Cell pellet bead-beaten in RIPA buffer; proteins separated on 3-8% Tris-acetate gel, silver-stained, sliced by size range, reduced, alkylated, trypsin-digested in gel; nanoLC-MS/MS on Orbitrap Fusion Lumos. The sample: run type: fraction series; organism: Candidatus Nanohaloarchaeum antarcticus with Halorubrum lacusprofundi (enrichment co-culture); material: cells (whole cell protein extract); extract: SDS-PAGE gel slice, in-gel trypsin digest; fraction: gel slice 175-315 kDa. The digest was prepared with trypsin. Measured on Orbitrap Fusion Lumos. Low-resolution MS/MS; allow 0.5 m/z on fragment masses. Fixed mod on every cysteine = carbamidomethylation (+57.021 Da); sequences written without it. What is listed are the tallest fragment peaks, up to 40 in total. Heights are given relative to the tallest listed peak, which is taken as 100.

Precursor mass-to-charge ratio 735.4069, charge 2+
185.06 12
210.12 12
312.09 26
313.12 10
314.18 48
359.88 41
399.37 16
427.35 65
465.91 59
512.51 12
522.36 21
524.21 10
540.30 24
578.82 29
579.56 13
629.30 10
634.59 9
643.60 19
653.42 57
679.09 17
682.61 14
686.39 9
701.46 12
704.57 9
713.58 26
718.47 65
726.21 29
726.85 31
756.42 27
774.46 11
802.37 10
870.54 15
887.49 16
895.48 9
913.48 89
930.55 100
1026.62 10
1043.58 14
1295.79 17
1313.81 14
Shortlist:
1. LAELIPDATTNRR, secure, 99%
Mods: none
Theoretical neutral mass: 1468.7998 Da
Intensity explained: 67%
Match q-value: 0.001
Stretches of unproven order: P6-D7, A8-R12
Marked peaks:
| m/z | ion |
|---|---|
| 185.06 | b2 |
| 314.18 | b3 |
| 359.88 | y6 2+ |
| 399.37 | a4 |
| 427.35 | b4 |
| 465.91 | y8 2+ |
| 522.36 | b5-H2O |
| 540.30 | b5 |
| 578.82 | y10 2+ |
| 634.59 | y11-H2O 2+ |
| 643.60 | y11 2+ |
| 679.09 | y12 2+ |
| 701.46 | y6-NH3 |
| 718.47 | y6 |
| 726.85 | parent-H2O 2+ |
| 913.48 | y8-NH3 |
| 930.55 | y8 |
| 1026.62 | y9-NH3 |
| 1043.58 | y9 |
| 1295.79 | b12 |